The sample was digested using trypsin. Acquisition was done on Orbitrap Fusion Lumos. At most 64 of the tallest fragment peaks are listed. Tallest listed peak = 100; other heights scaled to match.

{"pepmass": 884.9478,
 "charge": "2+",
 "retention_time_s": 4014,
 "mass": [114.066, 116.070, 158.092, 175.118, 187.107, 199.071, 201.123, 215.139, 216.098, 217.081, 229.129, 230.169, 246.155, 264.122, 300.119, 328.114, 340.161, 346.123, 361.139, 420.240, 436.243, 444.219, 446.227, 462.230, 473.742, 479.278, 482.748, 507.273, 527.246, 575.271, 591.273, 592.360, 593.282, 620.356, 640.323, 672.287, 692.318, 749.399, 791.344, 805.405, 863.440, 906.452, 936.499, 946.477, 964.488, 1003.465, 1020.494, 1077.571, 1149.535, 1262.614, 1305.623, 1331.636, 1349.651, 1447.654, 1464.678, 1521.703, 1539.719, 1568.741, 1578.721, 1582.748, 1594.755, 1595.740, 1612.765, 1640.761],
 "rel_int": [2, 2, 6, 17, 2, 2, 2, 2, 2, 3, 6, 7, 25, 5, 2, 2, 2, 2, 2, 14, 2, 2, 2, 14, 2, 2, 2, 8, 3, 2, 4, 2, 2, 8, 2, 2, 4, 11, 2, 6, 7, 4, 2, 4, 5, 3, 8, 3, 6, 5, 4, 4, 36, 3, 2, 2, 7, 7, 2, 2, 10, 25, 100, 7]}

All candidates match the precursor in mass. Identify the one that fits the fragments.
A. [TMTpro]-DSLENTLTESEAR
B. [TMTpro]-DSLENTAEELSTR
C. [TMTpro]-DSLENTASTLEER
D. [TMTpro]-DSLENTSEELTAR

Answer: A, [TMTpro]-DSLENTLTESEAR. Count of matched b and y ions: 19 for A, 15 for B, 15 for C and 16 for D.

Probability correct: 99%
What each peak is:
  158.092 y1-NH3
  175.118 y1
  199.071 internal-ES-H2O
  201.123 internal-SL
  215.139 internal-TL
  216.098 internal-NT
  217.081 internal-ES
  229.129 y2-NH3
  246.155 y2
  328.114 internal-ESE-H2O
  346.123 internal-ESE
  420.240 b1
  444.219 y4-H2O
  462.230 y4
  479.278 a2
  507.273 b2
  575.271 y10(2+)
  591.273 y5
  592.360 a3
  620.356 b3
  692.318 y6
  749.399 b4
  805.405 y7
  863.440 b5
  906.452 y8
  936.499 a6
  946.477 b6-H2O
  964.488 b6
  1003.465 y9-NH3
  1020.494 y9
  1077.571 b7
  1149.535 y10
  1262.614 y11
  1331.636 y12-H2O
  1349.651 y12